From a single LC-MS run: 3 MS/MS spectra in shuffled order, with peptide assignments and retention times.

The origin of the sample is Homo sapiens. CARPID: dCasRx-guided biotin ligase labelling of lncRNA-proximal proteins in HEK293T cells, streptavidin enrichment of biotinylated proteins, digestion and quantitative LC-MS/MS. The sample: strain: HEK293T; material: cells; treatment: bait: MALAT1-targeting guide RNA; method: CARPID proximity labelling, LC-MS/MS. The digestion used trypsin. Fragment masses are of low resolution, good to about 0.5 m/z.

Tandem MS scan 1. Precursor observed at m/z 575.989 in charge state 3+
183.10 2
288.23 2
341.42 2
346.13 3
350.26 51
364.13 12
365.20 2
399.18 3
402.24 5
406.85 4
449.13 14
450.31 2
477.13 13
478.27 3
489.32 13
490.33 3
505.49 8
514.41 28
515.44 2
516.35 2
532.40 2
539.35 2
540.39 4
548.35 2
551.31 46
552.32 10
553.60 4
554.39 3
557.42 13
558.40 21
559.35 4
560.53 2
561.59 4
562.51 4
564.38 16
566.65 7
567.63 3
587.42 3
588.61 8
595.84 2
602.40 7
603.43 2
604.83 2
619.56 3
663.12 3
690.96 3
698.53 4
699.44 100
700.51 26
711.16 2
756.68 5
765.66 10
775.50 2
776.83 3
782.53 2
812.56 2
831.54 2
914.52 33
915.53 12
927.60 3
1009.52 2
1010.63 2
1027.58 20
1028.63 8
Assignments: 288.23 y2, 402.24 y3, 489.32 y4, 602.40 y5, 699.44 y6, 350.26 y6++, 812.56 y7, 406.85 y7++, 927.60 y8, 765.66 y14++, 551.31 b6, 698.53 b7, 914.52 b9, 1027.58 b10, 514.41 b10++, 619.56 b12++, 1009.52 b10-H2O, 490.33 y4 iso1, 552.32 b6 iso1, 603.43 y5 iso1, 700.51 y6 iso1, 915.53 b9 iso1
First choice: PVPTGVFTDIPISNIR
Reliability: very high, 99%
Eluted at 46.6 min

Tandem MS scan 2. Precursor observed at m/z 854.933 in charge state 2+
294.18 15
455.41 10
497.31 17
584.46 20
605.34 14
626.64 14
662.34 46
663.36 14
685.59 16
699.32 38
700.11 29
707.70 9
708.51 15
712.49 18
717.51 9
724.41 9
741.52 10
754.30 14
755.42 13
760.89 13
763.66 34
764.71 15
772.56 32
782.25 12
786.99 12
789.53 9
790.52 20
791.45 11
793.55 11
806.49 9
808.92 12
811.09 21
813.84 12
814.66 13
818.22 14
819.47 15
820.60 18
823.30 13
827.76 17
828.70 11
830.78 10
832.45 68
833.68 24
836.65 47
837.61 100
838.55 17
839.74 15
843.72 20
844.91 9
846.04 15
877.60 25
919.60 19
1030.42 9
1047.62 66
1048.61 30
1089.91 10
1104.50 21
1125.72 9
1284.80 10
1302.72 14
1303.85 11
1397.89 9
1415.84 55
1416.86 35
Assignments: 294.18 y2, 605.34 y5, 662.34 y6, 790.52 y7, 877.60 y8, 1125.72 y10, 455.41 b4, 584.46 b5, 685.59 b6, 832.45 b7, 919.60 b8, 1047.62 b9, 1104.50 b10, 1302.72 b12, 1415.84 b13, 1284.80 b12-H2O, 1397.89 b13-H2O, 846.04 p-H2O++, 663.36 y6 iso1, 791.45 y7 iso1, 1048.61 b9 iso1, 1303.85 b12 iso1, 1416.86 b13 iso1
First choice: LPPFETFSQGPTLQF
Reliability: very high, 99%
Eluted at 55.3 min

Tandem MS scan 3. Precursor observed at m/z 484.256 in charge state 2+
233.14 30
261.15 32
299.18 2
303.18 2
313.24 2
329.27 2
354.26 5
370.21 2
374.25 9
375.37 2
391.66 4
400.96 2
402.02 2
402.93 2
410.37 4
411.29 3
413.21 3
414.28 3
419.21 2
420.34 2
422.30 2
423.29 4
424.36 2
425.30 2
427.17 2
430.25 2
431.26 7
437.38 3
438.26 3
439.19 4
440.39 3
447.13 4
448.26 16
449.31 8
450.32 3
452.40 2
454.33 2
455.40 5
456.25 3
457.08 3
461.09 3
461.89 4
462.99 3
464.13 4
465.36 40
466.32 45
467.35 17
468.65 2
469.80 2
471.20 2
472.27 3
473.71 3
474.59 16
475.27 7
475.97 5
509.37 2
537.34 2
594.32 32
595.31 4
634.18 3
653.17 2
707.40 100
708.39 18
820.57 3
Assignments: 303.18 y2, 431.26 y3, 594.32 y4, 707.40 y5, 354.26 y5++, 820.57 y6, 261.15 b2, 374.25 b3, 537.34 b4, 413.21 y3-H2O, 233.14 a2, 375.37 b3 iso1, 595.31 y4 iso1, 708.39 y5 iso1
First choice: FLLYQHF
Reliability: very high, 99%
Eluted at 40.9 min